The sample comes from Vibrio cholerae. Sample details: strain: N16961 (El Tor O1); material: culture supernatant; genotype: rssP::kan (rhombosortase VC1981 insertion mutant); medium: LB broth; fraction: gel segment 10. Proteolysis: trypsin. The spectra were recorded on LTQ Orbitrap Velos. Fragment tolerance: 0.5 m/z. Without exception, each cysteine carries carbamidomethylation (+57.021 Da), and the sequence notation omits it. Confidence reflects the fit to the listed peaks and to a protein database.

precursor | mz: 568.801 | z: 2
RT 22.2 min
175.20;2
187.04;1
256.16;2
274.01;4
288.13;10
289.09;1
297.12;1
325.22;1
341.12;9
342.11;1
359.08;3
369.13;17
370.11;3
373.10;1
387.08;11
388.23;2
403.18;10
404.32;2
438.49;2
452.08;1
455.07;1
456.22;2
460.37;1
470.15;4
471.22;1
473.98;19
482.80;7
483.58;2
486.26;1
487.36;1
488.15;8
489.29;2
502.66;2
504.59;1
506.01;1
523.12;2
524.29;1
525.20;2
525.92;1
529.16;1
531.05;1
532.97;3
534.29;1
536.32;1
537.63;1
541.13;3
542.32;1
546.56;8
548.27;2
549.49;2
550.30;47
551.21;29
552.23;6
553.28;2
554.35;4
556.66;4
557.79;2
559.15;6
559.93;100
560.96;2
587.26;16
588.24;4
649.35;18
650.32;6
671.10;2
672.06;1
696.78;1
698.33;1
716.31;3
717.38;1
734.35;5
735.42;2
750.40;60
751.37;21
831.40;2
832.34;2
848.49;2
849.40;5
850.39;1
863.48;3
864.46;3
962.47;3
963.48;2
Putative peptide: GDTITVFDLR
ID confidence: high, 99%
Share of listed intensity explained: 75%; Bond coverage: 8 of 9; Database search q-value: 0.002; From protein: S-ribosylhomocysteine lyase (luxS, Q9KUG4); Residues: 30-39; Species: Vibrio cholerae; Residues whose order the peaks leave open: G1-D2
Peak labels:
- 256.16: b3-H2O
- 274.01: b3
- 288.13: y2
- 359.08: a4
- 369.13: b4-H2O
- 387.08: b4
- 388.23: b4+i
- 403.18: y3
- 404.32: y3+i
- 470.15: b5-H2O
- 471.22: b5-H2O+i
- 473.98: y8-H2O²⁺
- 482.80: y8²⁺
- 488.15: b5
- 489.29: b5+i
- 550.30: y4
- 559.93: prec-H2O²⁺
- 587.26: b6
- 588.24: b6+i
- 649.35: y5
- 650.32: y5+i
- 716.31: b7-H2O
- 717.38: b7-H2O+i
- 734.35: b7
- 735.42: b7+i
- 750.40: y6
- 751.37: y6+i
- 831.40: b8-H2O
- 849.40: b8
- 850.39: b8+i
- 863.48: y7
- 962.47: b9
- 963.48: b9+i